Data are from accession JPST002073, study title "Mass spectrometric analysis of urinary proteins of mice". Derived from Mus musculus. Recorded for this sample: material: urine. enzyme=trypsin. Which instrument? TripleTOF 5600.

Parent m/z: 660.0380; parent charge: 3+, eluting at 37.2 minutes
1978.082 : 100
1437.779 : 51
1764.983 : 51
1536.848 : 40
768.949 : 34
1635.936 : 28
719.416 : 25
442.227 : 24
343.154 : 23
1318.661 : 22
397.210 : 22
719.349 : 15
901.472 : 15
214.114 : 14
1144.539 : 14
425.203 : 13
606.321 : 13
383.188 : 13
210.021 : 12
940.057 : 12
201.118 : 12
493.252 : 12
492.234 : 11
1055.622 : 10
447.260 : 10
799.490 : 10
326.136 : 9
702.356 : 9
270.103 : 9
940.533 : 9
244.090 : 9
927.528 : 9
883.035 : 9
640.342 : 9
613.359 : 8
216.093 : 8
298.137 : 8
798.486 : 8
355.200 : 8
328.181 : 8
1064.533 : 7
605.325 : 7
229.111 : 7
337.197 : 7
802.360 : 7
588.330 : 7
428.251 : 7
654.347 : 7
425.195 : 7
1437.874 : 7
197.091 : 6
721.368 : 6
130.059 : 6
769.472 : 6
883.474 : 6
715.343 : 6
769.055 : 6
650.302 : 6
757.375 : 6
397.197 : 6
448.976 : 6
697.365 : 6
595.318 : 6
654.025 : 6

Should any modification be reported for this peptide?
The answer is no.

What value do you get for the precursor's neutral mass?
By the relation M = (m/z − 1.00728) × 3, M is 1977.092 Da.

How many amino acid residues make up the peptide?
18 residues long.

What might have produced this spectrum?
1. VNEVVPDGIKEPLNDVLK (confidence 0.99)

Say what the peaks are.
197.091: b2-NH3, 326.136: b3-NH3, 343.154: b3, 355.200: internal KEP, 425.203: b4-NH3, 428.251: internal GIKE, 442.227: b4, 588.330: y5, 613.359: y11 2+, 654.025: precursor-H2O 3+, 654.347: precursor-NH3 3+, 768.949: y14 2+, 798.486: y7, 927.528: y8, 1055.622: y9, 1437.779: y13, 1536.848: y14, 1635.936: y15, 1764.983: y16, 1978.082: precursor

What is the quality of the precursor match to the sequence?
Computed m/z 660.0334, giving +7.0 ppm error.

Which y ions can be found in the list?
y5, y7, y8, y9, y11, y13, y14, y15 and y16.

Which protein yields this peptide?
BPI fold containing family B, member 9B (Bpifb9b, A2AJD1), residues 231 to 248.

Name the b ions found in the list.
b3 and b4.